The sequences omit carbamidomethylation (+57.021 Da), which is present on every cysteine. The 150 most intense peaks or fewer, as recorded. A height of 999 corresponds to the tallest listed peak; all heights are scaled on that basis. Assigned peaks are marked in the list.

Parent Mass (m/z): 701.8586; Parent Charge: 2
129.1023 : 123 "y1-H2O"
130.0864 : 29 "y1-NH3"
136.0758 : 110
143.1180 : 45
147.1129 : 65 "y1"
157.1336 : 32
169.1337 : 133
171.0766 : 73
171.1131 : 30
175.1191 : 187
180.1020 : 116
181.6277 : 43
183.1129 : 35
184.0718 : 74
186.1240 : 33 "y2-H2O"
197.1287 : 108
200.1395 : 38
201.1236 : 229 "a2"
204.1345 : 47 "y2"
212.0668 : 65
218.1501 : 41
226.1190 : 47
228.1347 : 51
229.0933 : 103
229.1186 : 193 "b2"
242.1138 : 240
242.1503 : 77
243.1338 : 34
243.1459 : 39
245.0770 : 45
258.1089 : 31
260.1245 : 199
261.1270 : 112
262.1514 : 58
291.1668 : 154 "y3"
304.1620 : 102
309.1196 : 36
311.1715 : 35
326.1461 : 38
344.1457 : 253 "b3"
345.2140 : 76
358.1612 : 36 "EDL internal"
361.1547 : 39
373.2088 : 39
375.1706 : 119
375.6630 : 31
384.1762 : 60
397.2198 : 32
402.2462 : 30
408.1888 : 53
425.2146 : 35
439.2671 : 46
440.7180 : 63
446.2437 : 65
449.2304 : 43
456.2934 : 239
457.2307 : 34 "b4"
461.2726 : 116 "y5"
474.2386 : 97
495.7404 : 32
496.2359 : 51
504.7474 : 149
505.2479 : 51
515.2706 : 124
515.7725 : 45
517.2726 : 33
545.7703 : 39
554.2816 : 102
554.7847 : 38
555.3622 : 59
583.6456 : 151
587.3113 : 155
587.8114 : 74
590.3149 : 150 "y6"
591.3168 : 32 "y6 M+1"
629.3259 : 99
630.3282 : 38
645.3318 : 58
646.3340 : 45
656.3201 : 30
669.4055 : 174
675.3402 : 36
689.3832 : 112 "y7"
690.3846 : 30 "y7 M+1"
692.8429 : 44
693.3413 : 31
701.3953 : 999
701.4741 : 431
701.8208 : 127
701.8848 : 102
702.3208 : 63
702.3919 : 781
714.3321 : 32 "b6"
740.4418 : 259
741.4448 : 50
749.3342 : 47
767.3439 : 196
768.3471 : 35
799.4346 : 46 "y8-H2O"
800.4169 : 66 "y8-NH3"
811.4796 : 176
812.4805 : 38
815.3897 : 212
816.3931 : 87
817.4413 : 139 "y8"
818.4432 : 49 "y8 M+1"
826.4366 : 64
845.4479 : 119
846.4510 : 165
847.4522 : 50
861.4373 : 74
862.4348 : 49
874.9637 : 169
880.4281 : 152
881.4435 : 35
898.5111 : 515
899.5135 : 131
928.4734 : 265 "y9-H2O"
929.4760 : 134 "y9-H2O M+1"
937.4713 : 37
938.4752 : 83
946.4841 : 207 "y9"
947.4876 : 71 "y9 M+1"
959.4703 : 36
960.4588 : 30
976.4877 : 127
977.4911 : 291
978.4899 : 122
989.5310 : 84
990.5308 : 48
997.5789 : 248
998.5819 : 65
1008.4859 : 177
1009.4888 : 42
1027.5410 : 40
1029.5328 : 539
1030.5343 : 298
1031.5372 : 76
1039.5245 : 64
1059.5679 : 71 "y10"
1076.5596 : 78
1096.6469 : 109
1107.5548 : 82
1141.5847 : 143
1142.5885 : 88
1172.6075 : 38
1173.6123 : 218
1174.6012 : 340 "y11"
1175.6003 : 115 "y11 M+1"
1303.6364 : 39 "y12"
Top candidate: VEDLEQVEGISGK, secure
Mods: none | Calculated mass: 1401.6987 Da | Precursor mass error: +2.8 ppm | Share of listed intensity explained: 19% | Bonds covered: 11 of 12
Probably co-isolated: NNPVMSLQDQVR, charge 2, m/z 700.85; its peaks: y1 = 175.1191, b2 = 229.0933, b3 = 326.1461, y3 = 402.2462, b4 = 425.2146, y4 = 517.2726, y5 = 645.3318, y7 = 845.4479, y8 = 976.4877, y10 = 1172.6075

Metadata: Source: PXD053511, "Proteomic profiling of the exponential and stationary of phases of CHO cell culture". The biological source of the sample is Cricetulus griseus. Conditions of this sample: strain: CHO-K1GS (non-antibody producing); material: cell pellet; medium: CD FortiCHO with 4 mM L-glutamine; treatment: cycloheximide before harvest; dose: 100 µg/ml for 5 min; time: 96 h (exponential phase). Peptides were generated by digestion with trypsin. Instrument: Orbitrap Eclipse (fragmentation by HCD).